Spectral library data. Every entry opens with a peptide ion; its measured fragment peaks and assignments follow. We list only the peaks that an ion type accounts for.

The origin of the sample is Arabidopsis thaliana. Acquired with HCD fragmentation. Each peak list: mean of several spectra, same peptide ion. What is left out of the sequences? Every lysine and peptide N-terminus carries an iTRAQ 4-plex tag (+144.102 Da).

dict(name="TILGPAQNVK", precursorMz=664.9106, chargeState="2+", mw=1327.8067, MZ=[127.087, 145.109, 155.082, 218.162, 226.119, 243.109, 246.157, 291.216, 297.156, 331.247, 341.232, 354.176, 359.242, 390.284, 411.199, 472.327, 487.299, 504.327, 510.270, 529.348, 614.374, 615.359, 632.386, 703.423, 800.475, 840.473, 857.497, 970.588], intensity=[5, 34, 5, 52, 4, 5, 100, 61, 12, 16, 8, 4, 54, 31, 8, 12, 6, 20, 4, 12, 4, 14, 6, 6, 15, 5, 20, 6], label=["int. GP-CO", "whole tag", "int. GP", "a1", "int. GPA", "int. QN", "b1", "y1", "int. PAQ", "a2", "b2-H2O", "int. GPAQ", "b2", "y2", "int. PAQN", "b3", "y3-NH3", "y3", "int. PAQNV", "b4", "y4-H2O", "y4-NH3", "y4", "y5", "y6", "y7-NH3", "y7", "y8"])
Confidence: 0.99